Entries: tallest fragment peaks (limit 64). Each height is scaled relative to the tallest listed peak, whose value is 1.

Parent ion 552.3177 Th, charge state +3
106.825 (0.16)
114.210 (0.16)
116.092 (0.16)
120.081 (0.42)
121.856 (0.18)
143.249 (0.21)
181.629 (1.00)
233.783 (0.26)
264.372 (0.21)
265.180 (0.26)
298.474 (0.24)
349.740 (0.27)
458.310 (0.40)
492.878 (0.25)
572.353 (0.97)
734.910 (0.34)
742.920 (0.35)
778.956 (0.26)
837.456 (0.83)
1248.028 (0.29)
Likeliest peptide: VALRPGAGDFVNGILR [probable]
Mods: none | Elemental formula: C74H123N23O20 | Calculated mass: 1653.9315 Da | Precursor error: -0.1 ppm | Intensity explained: 41% | Bond coverage: 4 of 15 | Order not fixed by the main ion series: V1-A2, L3-D9, F10-V11, G13-R16
Peak annotations: 120.081 immonium F; 458.310 y4; 572.353 y5; 742.920 y14(2+); 837.456 b9

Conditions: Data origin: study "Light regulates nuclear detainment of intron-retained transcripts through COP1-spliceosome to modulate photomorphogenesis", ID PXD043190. Organism(s): Arabidopsis thaliana. Sample details: genotype: DCS3 overexpression (HA tag); treatment: immunoprecipitation bait DCS3 (HA tag). The protease here was trypsin. Precursors were fragmented using HCD; instrument: Orbitrap Fusion.